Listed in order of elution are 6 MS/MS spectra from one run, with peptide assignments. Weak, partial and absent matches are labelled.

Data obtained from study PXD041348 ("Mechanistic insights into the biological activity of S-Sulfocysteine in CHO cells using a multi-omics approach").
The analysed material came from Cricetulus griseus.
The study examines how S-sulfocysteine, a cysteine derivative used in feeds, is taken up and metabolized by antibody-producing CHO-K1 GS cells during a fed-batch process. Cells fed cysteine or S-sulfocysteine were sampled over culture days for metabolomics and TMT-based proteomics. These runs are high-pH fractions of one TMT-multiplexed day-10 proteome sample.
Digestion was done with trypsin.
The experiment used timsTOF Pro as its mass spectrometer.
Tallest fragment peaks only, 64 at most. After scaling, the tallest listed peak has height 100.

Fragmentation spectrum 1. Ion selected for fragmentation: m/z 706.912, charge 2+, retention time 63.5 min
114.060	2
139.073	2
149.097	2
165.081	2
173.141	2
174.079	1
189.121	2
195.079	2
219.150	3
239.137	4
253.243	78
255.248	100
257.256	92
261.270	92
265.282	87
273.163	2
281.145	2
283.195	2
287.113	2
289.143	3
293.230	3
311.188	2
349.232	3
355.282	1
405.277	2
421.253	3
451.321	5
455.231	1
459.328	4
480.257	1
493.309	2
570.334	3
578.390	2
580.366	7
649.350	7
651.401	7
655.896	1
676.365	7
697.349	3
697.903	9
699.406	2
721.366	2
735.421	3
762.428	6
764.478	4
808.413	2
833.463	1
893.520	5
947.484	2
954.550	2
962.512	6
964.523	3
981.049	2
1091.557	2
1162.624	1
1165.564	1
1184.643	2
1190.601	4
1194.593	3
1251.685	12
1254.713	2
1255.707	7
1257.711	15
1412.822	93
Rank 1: (+304.21)-SQEIAEK(+304.21) (0.40); else (+304.21)-SQELAEK(+304.21) (0.40)
Neutral mass: 1411.809 Da
Matched peaks (first sequence):
- 451.321: y1
- 580.366: y2
- 651.401: y3
- 764.478: y4
- 893.520: y5
- 649.350: b3
- 762.428: b4
- 833.463: b5
- 962.512: b6
- 697.903: precursor-H2O^2
- 1412.822: precursor

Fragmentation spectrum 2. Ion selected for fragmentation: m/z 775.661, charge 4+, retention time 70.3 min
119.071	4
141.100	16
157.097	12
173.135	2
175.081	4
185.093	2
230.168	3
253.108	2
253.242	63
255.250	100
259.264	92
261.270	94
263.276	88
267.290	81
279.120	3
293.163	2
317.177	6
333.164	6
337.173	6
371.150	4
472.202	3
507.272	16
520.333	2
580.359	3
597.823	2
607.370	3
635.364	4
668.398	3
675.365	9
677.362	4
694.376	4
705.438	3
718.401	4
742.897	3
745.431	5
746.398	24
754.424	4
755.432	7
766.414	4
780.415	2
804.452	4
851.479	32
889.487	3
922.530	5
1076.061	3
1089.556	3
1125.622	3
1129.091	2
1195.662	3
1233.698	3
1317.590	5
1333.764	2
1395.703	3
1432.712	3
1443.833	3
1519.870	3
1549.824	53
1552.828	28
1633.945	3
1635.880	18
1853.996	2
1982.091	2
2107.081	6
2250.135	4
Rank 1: (+304.21)-SDPAAPASDSK(+304.21)PSSAEAAPSSK(+304.21)E (0.90)
Theoretical neutral mass: 3098.6189 Da; Species: Cricetulus griseus; Neutral mass: 3098.615 Da; Order taken from the database: S1-D2, P3-A4, A7-K11, P12-E16, K22-E23
Matched peaks:
- 580.359: y2
- 754.424: y4
- 851.479: y5
- 1129.091: y17^2
- 507.272: b2
- 675.365: b4
- 746.398: b5
- 1635.880: b11
- 2107.081: b16
- 1089.556: b17^2
- 718.401: a5

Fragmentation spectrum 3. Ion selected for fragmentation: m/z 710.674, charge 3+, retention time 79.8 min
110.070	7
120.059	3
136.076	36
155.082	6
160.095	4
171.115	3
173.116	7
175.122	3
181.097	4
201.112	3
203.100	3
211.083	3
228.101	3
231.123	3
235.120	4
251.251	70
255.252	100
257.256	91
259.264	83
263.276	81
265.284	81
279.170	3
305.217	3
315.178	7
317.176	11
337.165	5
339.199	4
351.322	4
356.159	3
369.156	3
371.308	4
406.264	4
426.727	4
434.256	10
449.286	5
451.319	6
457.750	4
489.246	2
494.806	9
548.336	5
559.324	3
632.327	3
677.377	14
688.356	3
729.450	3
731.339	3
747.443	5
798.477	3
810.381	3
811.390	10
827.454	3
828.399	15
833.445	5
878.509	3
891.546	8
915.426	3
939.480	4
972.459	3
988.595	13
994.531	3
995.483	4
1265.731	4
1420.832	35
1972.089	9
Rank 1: (+304.21)-SGVESSSGYGSPGPTWDR (0.90)
Theoretical neutral mass: 2128.9986 Da; Neutral mass: 2129.000 Da; Order taken from the database: S1-V3, S5-G8, G13-D17
Matched peaks:
- 175.122: y1
- 731.339: y6
- 828.399: y7
- 915.426: y8
- 972.459: y9
- 548.336: b3
- 677.377: b4
- 995.483: b8
- 810.381: y7-H2O
- 833.445: b6-H2O
- 136.076: imm. Y

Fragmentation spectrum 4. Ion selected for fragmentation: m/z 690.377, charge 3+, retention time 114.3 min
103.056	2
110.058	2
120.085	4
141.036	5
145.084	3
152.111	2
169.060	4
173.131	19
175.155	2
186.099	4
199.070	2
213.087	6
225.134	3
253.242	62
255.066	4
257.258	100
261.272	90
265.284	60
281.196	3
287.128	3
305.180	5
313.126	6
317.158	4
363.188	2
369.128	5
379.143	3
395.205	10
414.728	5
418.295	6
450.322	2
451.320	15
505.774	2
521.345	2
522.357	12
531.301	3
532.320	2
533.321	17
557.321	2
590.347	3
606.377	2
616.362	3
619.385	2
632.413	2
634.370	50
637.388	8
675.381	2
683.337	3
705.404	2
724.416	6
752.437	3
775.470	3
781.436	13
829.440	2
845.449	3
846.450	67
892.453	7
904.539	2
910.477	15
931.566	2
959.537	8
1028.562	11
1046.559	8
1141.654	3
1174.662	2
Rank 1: (+304.21)-LDTPDISIEGSDAK(+304.21) (0.99)
Theoretical neutral mass: 2068.1185 Da; Neutral mass: 2068.109 Da; Order taken from the database: P4-D5
Matched peaks:
- 451.320: y1
- 522.357: y2
- 637.388: y3
- 724.416: y4
- 781.436: y5
- 910.477: y6
- 418.295: b1
- 533.321: b2
- 634.370: b3
- 846.450: b5
- 959.537: b6
- 1046.559: b7
- 892.453: y6-H2O
- 616.362: b3-H2O
- 1028.562: b7-H2O
- 1141.654: b8-H2O
- 606.377: a3

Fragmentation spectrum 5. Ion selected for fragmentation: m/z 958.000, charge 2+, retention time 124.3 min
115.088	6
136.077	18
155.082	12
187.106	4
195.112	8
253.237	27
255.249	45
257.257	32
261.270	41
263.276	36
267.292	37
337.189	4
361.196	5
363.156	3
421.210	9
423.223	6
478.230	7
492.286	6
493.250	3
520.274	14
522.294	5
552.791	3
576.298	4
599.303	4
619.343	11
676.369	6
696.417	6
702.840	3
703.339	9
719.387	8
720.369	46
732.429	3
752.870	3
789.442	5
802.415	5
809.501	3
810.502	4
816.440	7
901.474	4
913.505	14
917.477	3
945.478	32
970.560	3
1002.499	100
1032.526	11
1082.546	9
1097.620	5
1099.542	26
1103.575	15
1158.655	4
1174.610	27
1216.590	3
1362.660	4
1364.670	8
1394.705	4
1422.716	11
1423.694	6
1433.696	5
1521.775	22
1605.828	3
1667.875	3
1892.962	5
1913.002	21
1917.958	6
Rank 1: (+304.21)-TGPC(+57.02)PQGPPPEVVIY (0.99)
Theoretical neutral mass: 1913.9882 Da; Species: Cricetulus griseus; Neutral mass: 1913.985 Da; Order taken from the database: T1-C4, P5-Q6, P10-E11, V13-Y15
Matched peaks:
- 719.387: y6
- 816.440: y7
- 913.505: y8
- 720.369: b4
- 945.478: b6
- 1002.499: b7
- 1099.542: b8
- 1422.716: b11
- 1521.775: b12
- 1082.546: b8-NH3
- 917.477: a6
- 1394.705: a11
- 421.210: internal PPPE
- 423.223: internal PPEV
- 520.274: internal PPPEV
- 522.294: internal PPEVV
- 619.343: internal PPPEVV
- 136.077: imm. Y

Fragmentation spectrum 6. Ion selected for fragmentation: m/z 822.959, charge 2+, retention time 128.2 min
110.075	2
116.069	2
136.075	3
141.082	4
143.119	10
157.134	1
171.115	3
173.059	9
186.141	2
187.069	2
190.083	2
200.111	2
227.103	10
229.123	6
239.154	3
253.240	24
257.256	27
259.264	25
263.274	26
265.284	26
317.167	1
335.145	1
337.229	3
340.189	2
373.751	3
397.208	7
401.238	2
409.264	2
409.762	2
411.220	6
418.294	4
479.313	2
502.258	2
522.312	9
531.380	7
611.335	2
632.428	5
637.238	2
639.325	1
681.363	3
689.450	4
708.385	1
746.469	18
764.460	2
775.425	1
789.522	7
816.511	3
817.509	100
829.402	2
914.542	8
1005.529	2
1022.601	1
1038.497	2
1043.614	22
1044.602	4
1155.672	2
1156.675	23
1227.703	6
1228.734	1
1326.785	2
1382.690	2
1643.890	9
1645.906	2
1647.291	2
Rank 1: (+304.21)-IITGGAPELAVEGN (0.99)
Theoretical neutral mass: 1643.9055 Da; Species: Cricetulus griseus; Neutral mass: 1643.903 Da; Order taken from the database: P7-E8, G13-N14
Matched peaks:
- 190.083: y2
- 418.294: b1
- 531.380: b2
- 632.428: b3
- 689.450: b4
- 746.469: b5
- 817.509: b6
- 1043.614: b8
- 1156.675: b9
- 1227.703: b10
- 1326.785: b11
- 173.059: y2-NH3
- 187.069: internal EG
- 227.103: internal PE
- 411.220: internal APEL